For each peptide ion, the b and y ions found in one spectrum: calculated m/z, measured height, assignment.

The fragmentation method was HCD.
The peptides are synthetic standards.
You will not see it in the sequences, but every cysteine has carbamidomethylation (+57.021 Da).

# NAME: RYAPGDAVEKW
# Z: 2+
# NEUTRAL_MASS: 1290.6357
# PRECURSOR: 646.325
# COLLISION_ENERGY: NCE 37
(205.097, 500) [y1]
(320.172, 300) [b2]
(330.659, 200) [b6++]
(333.192, 2000) [y2]
(366.177, 200) [b7++]
(374.187, 200) [y6++]
(391.209, 1200) [b3]
(462.235, 300) [y3]
(545.283, 300) [b5]
(660.310, 10000) [b6]
(731.347, 5801) [b7]
(830.416, 2800) [b8]
(959.458, 4099) [b9]
(1087.553, 700) [b10]
END

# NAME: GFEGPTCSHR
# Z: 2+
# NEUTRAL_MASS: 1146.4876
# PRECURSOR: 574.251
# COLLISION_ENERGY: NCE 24
(205.097, 5557) [b2]
(334.140, 2222) [b3]
(379.174, 2222) [y6++]
(391.161, 1111) [b4]
(407.685, 10000) [y7++]
(472.206, 8887) [y8++]
(545.740, 1111) [y9++]
(559.241, 1111) [y4]
(757.341, 6665) [y6]
(814.362, 10000) [y7]
(943.405, 4443) [y8]
END

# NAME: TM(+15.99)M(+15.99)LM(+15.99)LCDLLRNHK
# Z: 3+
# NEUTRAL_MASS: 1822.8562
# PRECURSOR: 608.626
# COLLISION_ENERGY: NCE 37
(147.113, 7402) [y1]
(249.090, 10000) [b2]
(284.172, 3000) [y2]
(390.746, 3701) [y6++]
(396.126, 2700) [b3]
(398.215, 1700) [y3]
(448.259, 700) [y7++]
(509.210, 1500) [b4]
(528.274, 3799) [y8++]
(554.316, 4700) [y4]
(584.816, 3799) [y9++]
(656.245, 600) [b5]
(658.334, 4500) [y10++]
(667.400, 4299) [y5]
(714.876, 2900) [y11++]
(780.484, 4800) [y6]
(788.394, 1600) [y12++]
(895.511, 4500) [y7]
(1055.542, 6699) [y8]
(1168.625, 4500) [y9]
(1315.661, 600) [y10]
END

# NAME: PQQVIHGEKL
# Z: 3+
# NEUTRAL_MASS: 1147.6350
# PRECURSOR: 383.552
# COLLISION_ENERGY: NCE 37
(132.102, 2400) [y1]
(226.119, 7402) [b2]
(260.197, 3501) [y2]
(292.164, 1300) [y5++]
(348.706, 200) [y6++]
(352.198, 700) [b6++]
(354.177, 10000) [b3]
(380.709, 700) [b7++]
(389.239, 500) [y3]
(445.230, 400) [b8++]
(446.261, 2700) [y4]
(453.246, 4399) [b4]
(509.277, 200) [b9++]
(583.320, 4500) [y5]
(696.404, 900) [y6]
(795.472, 500) [y7]
END

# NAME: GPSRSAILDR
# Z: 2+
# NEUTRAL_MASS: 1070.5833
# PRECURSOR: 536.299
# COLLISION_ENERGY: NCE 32
(155.081, 700) [b2]
(175.119, 10000) [y1]
(242.114, 200) [b3]
(398.215, 800) [b4]
(403.230, 300) [y3]
(415.746, 200) [y7++]
(507.788, 300) [y9++]
(516.314, 700) [y4]
(587.351, 900) [y5]
(669.368, 2000) [b7]
(674.383, 2400) [y6]
(782.452, 1400) [b8]
(897.479, 8301) [b9]
END

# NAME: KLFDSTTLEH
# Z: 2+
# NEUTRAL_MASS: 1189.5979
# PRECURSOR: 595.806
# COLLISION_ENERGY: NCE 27
(156.077, 10000) [y1]
(242.186, 1400) [b2]
(285.119, 1899) [y2]
(389.255, 700) [b3]
(398.203, 700) [y3]
(499.251, 600) [y4]
(504.282, 1100) [b4]
(591.314, 200) [b5]
(600.299, 600) [y5]
(687.331, 2000) [y6]
(692.361, 200) [b6]
(793.409, 500) [b7]
(802.358, 1899) [y7]
(906.493, 1100) [b8]
(949.426, 6899) [y8]
(1035.536, 4099) [b9]
(1062.510, 3301) [y9]
END

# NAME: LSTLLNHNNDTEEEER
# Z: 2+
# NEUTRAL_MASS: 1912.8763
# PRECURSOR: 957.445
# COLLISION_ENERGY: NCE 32
(175.119, 3440) [y1]
(201.123, 430) [b2]
(302.171, 4302) [b3]
(304.162, 5269) [y2]
(415.255, 3547) [b4]
(433.204, 2258) [y3]
(528.339, 430) [b5]
(562.247, 2473) [y4]
(636.758, 4946) [y10++]
(642.382, 538) [b6]
(691.289, 1183) [y5]
(693.779, 2688) [y11++]
(750.321, 2366) [y12++]
(779.441, 1936) [b7]
(792.337, 6987) [y6]
(806.864, 1936) [y13++]
(857.387, 1936) [y14++]
(900.903, 2366) [y15++]
(907.364, 2688) [y7]
(1021.407, 3547) [y8]
(1122.554, 1183) [b10]
(1135.450, 10000) [y9]
(1272.509, 8496) [y10]
(1386.552, 9678) [y11]
(1499.636, 3655) [y12]
(1610.729, 538) [b14]
END

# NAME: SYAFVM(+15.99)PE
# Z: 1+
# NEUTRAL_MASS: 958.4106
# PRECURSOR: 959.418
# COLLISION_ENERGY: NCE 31
(245.113, 8799) [y2]
(251.103, 3301) [b2]
(322.140, 8599) [b3]
(392.149, 10000) [y3]
(469.208, 4600) [b4]
(568.277, 2300) [b5]
END

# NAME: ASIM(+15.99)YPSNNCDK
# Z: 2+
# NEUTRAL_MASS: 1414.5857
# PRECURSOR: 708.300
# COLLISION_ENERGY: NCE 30
(159.076, 200) [b2]
(262.140, 200) [y2]
(272.160, 800) [b3]
(417.674, 400) [y7++]
(419.196, 1600) [b4]
(422.170, 300) [y3]
(499.206, 200) [y8++]
(536.213, 400) [y4]
(572.724, 500) [y9++]
(582.259, 200) [b5]
(629.266, 300) [y10++]
(650.256, 400) [y5]
(737.288, 800) [y6]
(834.341, 10000) [y7]
(997.404, 4600) [y8]
(1144.440, 1500) [y9]
END

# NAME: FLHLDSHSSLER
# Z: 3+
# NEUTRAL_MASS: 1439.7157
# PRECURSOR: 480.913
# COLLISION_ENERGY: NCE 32
(175.119, 1600) [y1]
(261.160, 500) [b2]
(304.162, 400) [y2]
(364.688, 1500) [y6++]
(398.219, 1801) [b3]
(408.204, 2900) [y7++]
(417.246, 900) [y3]
(425.714, 400) [b7++]
(465.717, 1400) [y8++]
(469.230, 400) [b8++]
(504.278, 3301) [y4]
(511.303, 200) [b4]
(522.259, 3401) [y9++]
(590.789, 6201) [y10++]
(591.310, 10000) [y5]
(626.330, 700) [b5]
(647.331, 400) [y11++]
(713.362, 500) [b6]
(728.369, 700) [y6]
(815.401, 1500) [y7]
(930.428, 3701) [y8]
(1043.512, 1600) [y9]
END

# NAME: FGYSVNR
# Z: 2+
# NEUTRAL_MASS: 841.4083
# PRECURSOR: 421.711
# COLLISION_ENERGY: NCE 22
(175.119, 400) [y1]
(205.097, 6001) [b2]
(289.162, 1300) [y2]
(319.666, 3301) [y5++]
(348.177, 100) [y6++]
(368.160, 1300) [b3]
(388.230, 2600) [y3]
(455.193, 400) [b4]
(475.262, 10000) [y4]
(638.326, 7700) [y5]
(695.347, 8901) [y6]
END

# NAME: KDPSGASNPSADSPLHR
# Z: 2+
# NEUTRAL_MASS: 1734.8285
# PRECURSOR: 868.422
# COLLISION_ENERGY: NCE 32
(175.119, 1400) [y1]
(244.129, 1000) [b2]
(312.178, 400) [y2]
(341.182, 100) [b3]
(485.235, 200) [b5]
(490.251, 500) [y9++]
(522.315, 1000) [y4]
(547.273, 100) [y10++]
(556.273, 700) [b6]
(609.347, 5098) [y5]
(643.305, 500) [b7]
(654.818, 300) [y13++]
(698.334, 400) [y14++]
(724.374, 800) [y6]
(746.861, 10000) [y15++]
(757.348, 1300) [b8]
(795.411, 800) [y7]
(804.374, 1000) [y16++]
(882.443, 900) [y8]
(979.496, 7798) [y9]
(1093.538, 1700) [y10]
(1127.496, 1200) [b12]
(1180.571, 2200) [y11]
(1251.608, 600) [y12]
(1308.629, 1000) [y13]
(1395.661, 500) [y14]
(1492.714, 1400) [y15]
(1561.724, 300) [b16]
(1607.741, 300) [y16]
END

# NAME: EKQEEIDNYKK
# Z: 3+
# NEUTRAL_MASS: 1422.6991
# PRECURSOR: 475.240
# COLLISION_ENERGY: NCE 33
(147.113, 2000) [y1]
(219.639, 100) [y3++]
(258.145, 500) [b2]
(275.208, 2200) [y2]
(276.661, 1300) [y4++]
(322.648, 200) [b5++]
(334.174, 1300) [y5++]
(386.203, 600) [b3]
(390.716, 1300) [y6++]
(438.271, 2000) [y3]
(455.237, 300) [y7++]
(515.246, 900) [b4]
(519.759, 300) [y8++]
(552.314, 3799) [y4]
(583.788, 500) [y9++]
(639.304, 600) [b10++]
(644.289, 1801) [b5]
(647.836, 500) [y10++]
(667.341, 10000) [y5]
(757.373, 100) [b6]
(780.425, 2300) [y6]
(872.400, 200) [b7]
(909.468, 700) [y7]
(986.443, 200) [b8]
(1038.510, 300) [y8]
END